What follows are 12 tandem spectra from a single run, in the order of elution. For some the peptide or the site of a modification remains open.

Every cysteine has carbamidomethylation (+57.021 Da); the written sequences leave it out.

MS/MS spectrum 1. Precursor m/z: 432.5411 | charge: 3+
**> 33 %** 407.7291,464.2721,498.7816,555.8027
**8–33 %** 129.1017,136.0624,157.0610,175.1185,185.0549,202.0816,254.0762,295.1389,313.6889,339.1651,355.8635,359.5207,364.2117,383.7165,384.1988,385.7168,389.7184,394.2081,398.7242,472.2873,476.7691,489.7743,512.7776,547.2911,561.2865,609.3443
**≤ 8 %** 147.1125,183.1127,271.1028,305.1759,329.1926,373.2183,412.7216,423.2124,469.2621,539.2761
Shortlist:
  SNS(ph)LSTPRPTR	98%
Modifications: phosphorylation on S3 | Chemical formula: C49H87N18O21P
Fragment matches: 498.78 -> y9-98(2+), 407.73 -> y7(2+), 464.27 -> y8(2+), 555.80 -> y10-98(2+), 313.69 -> y5(2+), 175.12 -> y1, 364.21 -> y6(2+), 609.34 -> y5-17, 185.05 -> b2-17, 398.72 -> y7-18(2+), 202.08 -> b2, 373.22 -> y3, 271.10 -> b3-98, 305.18 -> y5-17(2+)

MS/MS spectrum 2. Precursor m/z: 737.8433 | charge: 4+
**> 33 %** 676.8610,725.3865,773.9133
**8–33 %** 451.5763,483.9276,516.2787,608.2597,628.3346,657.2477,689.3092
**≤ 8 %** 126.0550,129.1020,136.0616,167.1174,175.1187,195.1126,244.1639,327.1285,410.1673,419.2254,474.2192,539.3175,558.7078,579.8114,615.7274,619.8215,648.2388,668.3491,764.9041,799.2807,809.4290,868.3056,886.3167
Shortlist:
  (pyro)-QRS(ph)HSGTSPDNTAPPPPPPRPQPSHSR	35%
  (pyro)-QRSHS(ph)GTSPDNTAPPPPPPRPQPSHSR	30%
  (pyro)-QRSHSGTS(ph)PDNTAPPPPPPRPQPSHSR	20%
  (pyro)-QRSHSGT(ph)SPDNTAPPPPPPRPQPSHSR	5%
Fragment matches for the leading candidate: 773.91 -> y14(2+), 676.86 -> y12(2+), 725.39 -> y13(2+), 657.25 -> b12-18(2+), 628.33 -> y11(2+), 516.28 -> y14(3+), 451.58 -> y12(3+), 483.93 -> y13(3+), 809.43 -> y15(2+), 579.81 -> y10(2+), 668.35 -> y12-17(2+), 615.73 -> b11(2+), 886.32 -> b8-18, 419.23 -> y11(3+), 558.71 -> b10(2+), 619.82 -> y11-17(2+), 195.11 -> internal PP, 764.90 -> y14-18(2+), 799.28 -> b7-18, 474.22 -> b4-98, 327.13 -> internal PDN, 175.12 -> y1, 167.12 -> internal PP-28

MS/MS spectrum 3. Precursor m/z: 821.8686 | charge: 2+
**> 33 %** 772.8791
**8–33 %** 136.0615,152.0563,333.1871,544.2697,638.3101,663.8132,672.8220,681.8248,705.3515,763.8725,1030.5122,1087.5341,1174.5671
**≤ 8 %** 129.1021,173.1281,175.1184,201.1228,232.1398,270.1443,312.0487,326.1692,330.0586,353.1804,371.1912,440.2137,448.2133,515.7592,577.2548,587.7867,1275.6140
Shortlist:
  SIS(ph)TSGPLDKEDTGR	95%
Modifications: phosphorylation on S3 | Chemical formula: C63H108N19O30P
Fragment matches: 772.88 -> parent-98(2+), 333.19 -> y3, 1087.53 -> y10, 672.82 -> y13-98(2+), 1174.57 -> y11, 705.35 -> y6, 1030.51 -> y9, 638.31 -> y12(2+), 544.27 -> y10(2+), 1275.61 -> y12, 173.13 -> a2, 587.79 -> y11(2+), 270.14 -> b3-98, 515.76 -> y9(2+), 448.21 -> y4, 577.25 -> y5, 175.12 -> y1, 326.17 -> internal PLD, 371.19 -> b4-98, 201.12 -> b2, 232.14 -> y2

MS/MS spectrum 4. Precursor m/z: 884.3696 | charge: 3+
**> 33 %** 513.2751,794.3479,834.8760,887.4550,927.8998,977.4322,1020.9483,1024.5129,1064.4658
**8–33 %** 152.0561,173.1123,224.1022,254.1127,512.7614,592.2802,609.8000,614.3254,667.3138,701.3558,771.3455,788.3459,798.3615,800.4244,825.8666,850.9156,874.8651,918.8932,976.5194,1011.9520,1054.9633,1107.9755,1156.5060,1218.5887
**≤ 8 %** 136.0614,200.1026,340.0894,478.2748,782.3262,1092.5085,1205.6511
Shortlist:
  ATS(ph)PSSSVSGDFDDGHHSVSTPGPSR	80%
  AT(ph)SPSSSVSGDFDDGHHSVSTPGPSR	15%
Fragment matches for the leading candidate: 927.90 -> y18(2+), 887.46 -> y9, 1064.47 -> y21(2+), 1020.95 -> y20(2+), 1024.51 -> y10, 513.28 -> y5, 977.43 -> y19(2+), 798.36 -> y15(2+), 701.36 -> y7, 1156.51 -> y23(2+), 918.89 -> y18-18(2+), 1107.98 -> y22(2+), 667.31 -> y13(2+), 609.80 -> y12(2+), 800.42 -> y8, 512.76 -> y10(2+), 1218.59 -> y12, 1011.95 -> y20-18(2+), 614.33 -> y6, 771.35 -> y23(3+), 340.09 -> b3, 200.10 -> y4-17(2+)

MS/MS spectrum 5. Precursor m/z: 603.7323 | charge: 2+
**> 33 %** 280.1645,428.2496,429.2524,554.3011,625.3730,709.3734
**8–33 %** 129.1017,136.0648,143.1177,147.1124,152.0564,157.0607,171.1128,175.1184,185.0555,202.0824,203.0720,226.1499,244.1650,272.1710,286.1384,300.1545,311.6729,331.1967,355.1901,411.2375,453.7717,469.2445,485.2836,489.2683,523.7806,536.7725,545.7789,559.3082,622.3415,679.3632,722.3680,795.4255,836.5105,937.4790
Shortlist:
  S(ph)DSDYDLSPK	80%
  SDS(ph)DYDLSPK	10%
Fragment matches for the leading candidate: 331.20 -> y3, 129.10 -> y1-18, 244.17 -> y2, 147.11 -> y1, 185.06 -> b2-98, 722.37 -> y6, 559.31 -> y5

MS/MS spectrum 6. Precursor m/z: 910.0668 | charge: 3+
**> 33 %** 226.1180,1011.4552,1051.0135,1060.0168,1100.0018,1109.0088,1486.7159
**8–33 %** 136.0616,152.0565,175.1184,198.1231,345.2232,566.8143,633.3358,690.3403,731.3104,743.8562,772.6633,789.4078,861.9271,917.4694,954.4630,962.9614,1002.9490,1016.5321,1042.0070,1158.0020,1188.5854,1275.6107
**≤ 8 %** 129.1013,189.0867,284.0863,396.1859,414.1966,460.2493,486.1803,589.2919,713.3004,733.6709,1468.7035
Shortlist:
  STPQPPS(ph)GKTT(ph)PNSGDVQVTEDAVR	75%
  STPQPPS(ph)GKT(ph)TPNSGDVQVTEDAVR	15%
  STPQPPSGKT(ph)T(ph)PNSGDVQVTEDAVR	10%
Fragment matches for the leading candidate: 226.12 -> internal PQ, 1109.01 -> y21-98(2+), 1486.72 -> y14, 690.34 -> y6, 789.41 -> y7, 917.47 -> y8, 1016.53 -> y9, 743.86 -> y14(2+), 1158.00 -> y21(2+), 198.12 -> internal PQ-28, 345.22 -> y3, 1275.61 -> y12, 1188.59 -> y11, 175.12 -> y1, 460.25 -> y4, 1468.70 -> y14-18, 589.29 -> y5, 189.09 -> b2, 414.20 -> b4, 396.19 -> b4-18

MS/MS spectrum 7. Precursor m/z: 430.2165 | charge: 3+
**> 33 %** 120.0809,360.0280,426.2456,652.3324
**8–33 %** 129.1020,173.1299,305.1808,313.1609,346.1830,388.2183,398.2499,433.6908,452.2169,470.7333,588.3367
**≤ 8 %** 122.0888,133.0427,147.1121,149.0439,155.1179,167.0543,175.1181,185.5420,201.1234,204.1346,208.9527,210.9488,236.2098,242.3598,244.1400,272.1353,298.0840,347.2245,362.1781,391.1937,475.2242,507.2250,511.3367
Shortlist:
  RSS(ph)LLSLM(ox)TGK	90%
  RS(ph)SLLSLM(ox)TGK	5%
Modifications: phosphorylation on S3 and oxidation on M8 | Chemical formula: C50H94N15O20PS
Fragment matches for the leading candidate: 426.25 -> b4-98, 652.33 -> y6, 588.34 -> y6-64, 452.22 -> y4, 313.16 -> b3-98, 305.18 -> y3, 388.22 -> y4-64, 129.10 -> y1-18, 244.14 -> b2, 147.11 -> y1, 204.13 -> y2

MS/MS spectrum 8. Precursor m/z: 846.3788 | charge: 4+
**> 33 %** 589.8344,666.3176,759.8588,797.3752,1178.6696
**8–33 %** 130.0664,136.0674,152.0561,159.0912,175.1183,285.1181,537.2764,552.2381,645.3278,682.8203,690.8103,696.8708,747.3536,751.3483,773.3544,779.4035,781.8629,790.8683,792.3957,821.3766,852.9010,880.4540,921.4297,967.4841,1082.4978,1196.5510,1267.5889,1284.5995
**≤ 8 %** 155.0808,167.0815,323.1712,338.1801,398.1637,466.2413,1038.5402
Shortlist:
  S(ph)PTTSPIYHNGQDLSWPGPANDSTLEAQYR	80%
  SPTTS(ph)PIYHNGQDLSWPGPANDSTLEAQYR	15%
Fragment matches for the leading candidate: 759.86 -> y14(2+), 666.32 -> y5, 967.48 -> y8, 537.28 -> y4, 1196.55 -> y10, 779.40 -> y6, 159.09 -> immonium W, 690.81 -> b13-98(2+), 880.45 -> y7, 682.82 -> y12(2+), 552.24 -> internal PGPAND, 751.35 -> y14-17(2+), 1082.50 -> y9, 790.87 -> b15-98(2+), 175.12 -> y1, 1267.59 -> y11, 747.35 -> b14-98(2+), 852.90 -> y15(2+), 323.17 -> internal PGPA, 466.24 -> y3, 155.08 -> internal PG, 398.16 -> internal PAND, 338.18 -> y2, 167.08 -> b2-98

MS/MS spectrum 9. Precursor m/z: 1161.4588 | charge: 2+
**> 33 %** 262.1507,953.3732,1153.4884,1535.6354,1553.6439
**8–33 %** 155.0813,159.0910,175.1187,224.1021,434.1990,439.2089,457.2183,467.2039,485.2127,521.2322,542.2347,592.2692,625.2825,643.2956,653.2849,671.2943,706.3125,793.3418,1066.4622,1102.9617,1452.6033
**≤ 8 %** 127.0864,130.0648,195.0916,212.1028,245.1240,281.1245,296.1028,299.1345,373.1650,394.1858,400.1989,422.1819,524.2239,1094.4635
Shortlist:
  GPGSWWTS(ph)TESLCSNASGDSR	70%
  GPGSWWTST(ph)ESLCSNASGDSR	30%
Fragment matches for the leading candidate: 262.15 -> y2, 953.37 -> y9, 1553.64 -> y15-98, 1153.49 -> y11, 793.34 -> y8, 1452.60 -> y14-98, 467.20 -> b5-18, 1066.46 -> y10, 653.28 -> b6-18, 521.23 -> y5, 592.27 -> y6, 706.31 -> y7, 159.09 -> immonium W, 155.08 -> b2, 457.22 -> a5, 643.30 -> a6, 671.29 -> b6, 485.21 -> b5, 434.20 -> y4, 175.12 -> y1, 281.12 -> b4-18, 299.13 -> b4, 127.09 -> a2, 373.17 -> internal WW, 212.10 -> b3, 245.12 -> y2-17

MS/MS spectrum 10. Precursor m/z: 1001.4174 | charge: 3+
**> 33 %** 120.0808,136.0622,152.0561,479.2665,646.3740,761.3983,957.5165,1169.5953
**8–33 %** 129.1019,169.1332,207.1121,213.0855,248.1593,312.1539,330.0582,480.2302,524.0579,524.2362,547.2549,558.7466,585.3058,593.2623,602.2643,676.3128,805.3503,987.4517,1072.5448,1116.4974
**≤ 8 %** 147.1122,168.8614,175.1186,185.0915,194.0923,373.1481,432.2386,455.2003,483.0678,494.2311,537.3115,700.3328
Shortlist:
  RQFDEES(ph)LESFS(ph)SMPDPVDPTTVTK	50%
  RQFDEES(ph)LESFSS(ph)MPDPVDPTTVTK	35%
  RQFDEES(ph)LES(ph)FSSMPDPVDPTTVTK	10%
Fragment matches for the leading candidate: 1169.60 -> y11, 646.37 -> y6, 957.52 -> y9, 479.27 -> y9(2+), 761.40 -> y7, 120.08 -> immonium F, 312.15 -> internal DPV, 1116.50 -> b9-98, 213.09 -> internal PD, 987.45 -> b8-98, 585.31 -> y11(2+), 1072.54 -> y10, 676.31 -> b5, 547.25 -> b4, 558.75 -> b9-98(2+), 602.26 -> b10-98(2+), 805.35 -> b6, 129.10 -> y1-18, 248.16 -> y2, 524.24 -> internal PDPVD, 147.11 -> y1, 494.23 -> b8-98(2+), 432.24 -> b3, 185.09 -> internal PD-28

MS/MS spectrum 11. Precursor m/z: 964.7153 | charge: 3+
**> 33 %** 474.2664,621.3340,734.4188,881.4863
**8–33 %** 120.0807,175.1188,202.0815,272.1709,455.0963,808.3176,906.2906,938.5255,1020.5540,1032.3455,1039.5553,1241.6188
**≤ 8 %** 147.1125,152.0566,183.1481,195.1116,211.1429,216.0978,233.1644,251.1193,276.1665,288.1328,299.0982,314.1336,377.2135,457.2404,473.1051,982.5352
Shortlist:
  (pyro)-QGS(ph)RES(ph)TDGSTNSNSSDGTFIFPTTR	20%
  (pyro)-QGS(ph)REST(ph)DGSTNSNSSDGTFIFPTTR	10%
  (pyro)-QGSRES(ph)T(ph)DGSTNSNSSDGTFIFPTTR	10%
  (pyro)-QGS(ph)RESTDGSTNSNS(ph)SDGTFIFPTTR	5%
  another sequence or form	55%
Fragment matches for the leading candidate: 621.33 -> y5, 474.27 -> y4, 881.49 -> y7, 734.42 -> y6, 1039.56 -> y9, 120.08 -> immonium F, 906.29 -> b8-98, 1241.62 -> y11, 175.12 -> y1, 202.08 -> internal NS, 982.54 -> y8, 216.10 -> internal TN, 457.24 -> y4-17, 377.21 -> y3, 276.17 -> y2

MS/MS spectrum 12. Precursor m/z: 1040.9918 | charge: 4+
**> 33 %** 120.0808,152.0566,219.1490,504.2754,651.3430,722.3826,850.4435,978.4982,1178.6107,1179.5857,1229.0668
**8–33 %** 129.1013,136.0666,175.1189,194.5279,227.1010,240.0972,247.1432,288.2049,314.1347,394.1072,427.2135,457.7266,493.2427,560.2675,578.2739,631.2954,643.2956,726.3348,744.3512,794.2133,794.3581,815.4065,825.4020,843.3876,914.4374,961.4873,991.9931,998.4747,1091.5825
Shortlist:
  VFPSEITDTVAASTAQSPGM(ox)NLSHSAS(ph)SLSLQQAFSELR	20%
  VFPSEITDTVAASTAQSPGM(ox)NLSHS(ph)ASSLSLQQAFSELR	20%
  VFPSEITDTVAASTAQSPGM(ox)NLS(ph)HSASSLSLQQAFSELR	15%
  VFPSEITDTVAASTAQSPGM(ox)NLSHSASS(ph)LSLQQAFSELR	10%
  another sequence or form	35%
Fragment matches for the leading candidate: 1179.59 -> y22-98(2+), 978.50 -> y8, 722.38 -> y6, 120.08 -> immonium F, 850.44 -> y7, 219.15 -> a2, 651.34 -> y5, 1178.61 -> y10, 504.28 -> y4, 1091.58 -> y9, 175.12 -> y1, 247.14 -> b2, 314.13 -> internal PSE, 643.30 -> y17(3+), 843.39 -> y15-18(2+), 288.20 -> y2, 560.27 -> b5

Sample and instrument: The sample material stems from Homo sapiens. Conditions of this sample: material: cancer cell line. Proteins were proteolysed with trypsin. Measured on Q Exactive Plus.